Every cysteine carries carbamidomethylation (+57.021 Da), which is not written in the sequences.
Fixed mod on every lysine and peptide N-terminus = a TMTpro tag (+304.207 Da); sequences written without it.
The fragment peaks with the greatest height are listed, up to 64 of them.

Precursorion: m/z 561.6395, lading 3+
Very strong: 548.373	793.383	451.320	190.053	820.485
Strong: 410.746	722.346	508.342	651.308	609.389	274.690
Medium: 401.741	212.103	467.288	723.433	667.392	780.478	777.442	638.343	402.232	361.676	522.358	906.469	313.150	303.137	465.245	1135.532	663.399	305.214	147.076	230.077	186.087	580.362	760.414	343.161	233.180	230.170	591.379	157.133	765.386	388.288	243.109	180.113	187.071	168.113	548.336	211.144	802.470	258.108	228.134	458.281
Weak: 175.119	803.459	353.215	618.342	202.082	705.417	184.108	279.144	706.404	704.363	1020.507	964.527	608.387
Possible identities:
1) CGEAALNDPK (confidence 99%)
Mods: only the fixed ones
Calculated monoisotopic mass: 1681.8955 Da
Mass error: +0.7 ppm
Backbone bonds with an ion: 8 of 9
Protein: Cullin-1 (Cul1, Q9WTX6)
Protein's organism: Mus musculus
Matched peaks: 451.320 [y1], 548.373 [y2], 274.690 [y2++], 663.399 [y3], 777.442 [y4], 465.245 [b1], 651.308 [b3], 722.346 [b4], 793.383 [b5], 906.469 [b6], 1020.507 [b7], 1135.532 [b8], 760.414 [y4-NH3], 765.386 [a5], 258.108 [int. GEA], 343.161 [int. LND], 305.214 [tag ion]

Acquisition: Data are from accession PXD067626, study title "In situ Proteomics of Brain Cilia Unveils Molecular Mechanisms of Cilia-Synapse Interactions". Sample origin: Mus musculus. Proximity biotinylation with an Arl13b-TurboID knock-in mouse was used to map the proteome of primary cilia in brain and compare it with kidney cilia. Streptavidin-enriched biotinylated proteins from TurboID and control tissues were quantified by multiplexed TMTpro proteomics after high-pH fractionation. Conditions of this sample: extract: streptavidin-enriched biotinylated proteins; fraction: fraction 4. Peptides were generated by digestion with trypsin. Fragment ions were generated by HCD.